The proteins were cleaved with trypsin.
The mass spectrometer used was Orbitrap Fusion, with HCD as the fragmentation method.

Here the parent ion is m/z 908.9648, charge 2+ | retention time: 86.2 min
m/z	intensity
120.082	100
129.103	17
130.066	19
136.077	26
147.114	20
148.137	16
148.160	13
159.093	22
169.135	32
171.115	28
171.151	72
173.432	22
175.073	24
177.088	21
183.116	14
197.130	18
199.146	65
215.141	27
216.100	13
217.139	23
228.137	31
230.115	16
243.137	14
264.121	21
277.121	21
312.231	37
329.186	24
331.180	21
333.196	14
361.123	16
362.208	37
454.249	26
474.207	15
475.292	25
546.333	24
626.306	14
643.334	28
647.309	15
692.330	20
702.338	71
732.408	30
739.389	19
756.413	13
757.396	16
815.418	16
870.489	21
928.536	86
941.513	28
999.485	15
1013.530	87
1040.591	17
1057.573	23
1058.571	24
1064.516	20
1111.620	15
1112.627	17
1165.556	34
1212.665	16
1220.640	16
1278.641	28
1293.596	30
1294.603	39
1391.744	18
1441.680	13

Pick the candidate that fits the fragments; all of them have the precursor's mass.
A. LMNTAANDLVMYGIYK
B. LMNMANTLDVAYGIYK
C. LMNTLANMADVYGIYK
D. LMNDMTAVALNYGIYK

D
Looking at matched b and y ions, we get 2 for A, 2 for B, 2 for C and 9 for D.

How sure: 99%
Identified fragments: y(1)-H2O = 129.103 | imm(Y) = 136.077 | y(1) = 147.114 | a(2) = 217.139 | a(3) = 331.180 | b(4) = 474.207 | y(5)-NH3 = 626.306 | y(5) = 643.334 | y(6) = 757.396 | y(7) = 870.489 | y(8) = 941.513 | y(9) = 1040.591 | y(10) = 1111.620 | y(10) isotope = 1112.627 | y(11) = 1212.665 | y(13)-NH3 = 1441.680